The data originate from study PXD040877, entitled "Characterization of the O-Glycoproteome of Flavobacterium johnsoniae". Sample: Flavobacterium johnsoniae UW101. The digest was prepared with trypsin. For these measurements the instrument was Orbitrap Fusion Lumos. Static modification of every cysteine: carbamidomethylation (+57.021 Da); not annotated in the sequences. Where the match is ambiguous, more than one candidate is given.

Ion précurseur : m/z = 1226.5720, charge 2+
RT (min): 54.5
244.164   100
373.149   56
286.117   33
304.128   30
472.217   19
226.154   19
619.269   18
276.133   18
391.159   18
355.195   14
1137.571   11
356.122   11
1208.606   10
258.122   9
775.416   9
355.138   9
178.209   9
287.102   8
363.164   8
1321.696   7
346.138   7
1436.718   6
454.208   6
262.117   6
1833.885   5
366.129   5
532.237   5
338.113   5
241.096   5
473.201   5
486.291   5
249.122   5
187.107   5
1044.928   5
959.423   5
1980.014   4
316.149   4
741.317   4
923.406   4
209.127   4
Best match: [Acetyl]-NFSVEFSYDLANFTSTTLEPK (highly likely)
Chemical formula: C112H162N24O38
Calculated monoisotopic mass: 2451.1482 Da
Precursor error: -7.6 ppm
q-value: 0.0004
From protein: Uncharacterized protein (Fjoh_3442, A5FEB7)
Location: 147-167
Protein's organism: Flavobacterium johnsoniae
Peak annotations: {"y2": 244.164, "b3-H2O": 373.149, "b2-H2O": 286.117, "b2": 304.128, "b4-H2O": 472.217, "y2-H2O": 226.154, "b5": 619.269, "a2": 276.133, "b3": 391.159, "y3-H2O": 355.195, "y10": 1137.571, "y11": 1208.606, "y7": 775.416, "b2-NH3": 287.102, "a3": 363.164, "y12": 1321.696, "y13": 1436.718, "int NF": 262.117, "y16": 1833.885, "int SYD": 366.129, "b4-NH3": 473.201, "y4": 486.291, "int FT": 249.122, "int SV": 187.107, "int SVE": 316.149}